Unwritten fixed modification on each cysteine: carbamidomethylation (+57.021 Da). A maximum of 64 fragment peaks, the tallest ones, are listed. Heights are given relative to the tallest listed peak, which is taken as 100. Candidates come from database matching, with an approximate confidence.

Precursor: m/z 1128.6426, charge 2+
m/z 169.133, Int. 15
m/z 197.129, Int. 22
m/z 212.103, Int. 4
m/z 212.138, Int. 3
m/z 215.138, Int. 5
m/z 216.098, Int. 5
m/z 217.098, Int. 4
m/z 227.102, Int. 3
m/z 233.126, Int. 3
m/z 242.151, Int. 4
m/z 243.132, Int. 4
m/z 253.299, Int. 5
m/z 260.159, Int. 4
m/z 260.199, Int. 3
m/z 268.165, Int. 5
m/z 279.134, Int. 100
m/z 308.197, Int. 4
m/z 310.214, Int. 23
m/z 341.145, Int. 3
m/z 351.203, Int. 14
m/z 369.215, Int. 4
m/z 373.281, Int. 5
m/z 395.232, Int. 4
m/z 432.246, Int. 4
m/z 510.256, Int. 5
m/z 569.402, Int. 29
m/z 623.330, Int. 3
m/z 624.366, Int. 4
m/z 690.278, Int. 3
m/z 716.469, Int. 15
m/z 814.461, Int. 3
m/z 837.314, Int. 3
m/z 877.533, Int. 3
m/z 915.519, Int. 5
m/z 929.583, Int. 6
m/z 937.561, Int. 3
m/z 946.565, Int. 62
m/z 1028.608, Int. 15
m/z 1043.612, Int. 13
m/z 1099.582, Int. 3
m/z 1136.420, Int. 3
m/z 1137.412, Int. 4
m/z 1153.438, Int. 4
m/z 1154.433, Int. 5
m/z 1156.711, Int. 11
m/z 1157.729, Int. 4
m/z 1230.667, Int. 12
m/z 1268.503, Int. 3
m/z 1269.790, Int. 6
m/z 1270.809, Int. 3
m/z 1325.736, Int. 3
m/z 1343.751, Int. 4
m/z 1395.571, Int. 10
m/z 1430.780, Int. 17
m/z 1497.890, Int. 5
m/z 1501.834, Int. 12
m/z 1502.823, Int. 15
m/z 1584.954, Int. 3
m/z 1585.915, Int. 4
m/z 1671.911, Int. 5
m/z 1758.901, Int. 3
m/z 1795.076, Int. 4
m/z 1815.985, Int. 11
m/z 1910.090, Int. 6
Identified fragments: y2 260.159; y8 915.519; y9 1028.608; y11 1230.667; y12 1343.751; y13 1430.780; y14 1501.834; y16 1671.911; y18 1815.985; b2 215.138; b15 1497.890; b19 1910.090; y2-18 242.151; y2-17 243.132; y12-18 1325.736; b2-18 197.129; b3-18 310.214; b7-18 624.366
Assignment: LTLLGSGLASISDIREIVASQI, near certain, 99%
PTMs: none | Formula: C99H174N26O33 | Precursor mass error: -1.3 ppm | Matched intensity: 27% | Bonds covered: 12 of 21 | Protein: VWFA domain-containing protein (NEMVEDRAFT_v1g242423, A7S2L7) | Position in protein: 263-284 | Precursor neutral mass: 2255.271 Da | Cleavage: one end was not made by the enzyme

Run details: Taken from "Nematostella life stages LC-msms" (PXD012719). The sample analysed here came from Nematostella vectensis. Proteins were digested with trypsin. Instrument used: Q Exactive. Fragmentation used: HCD.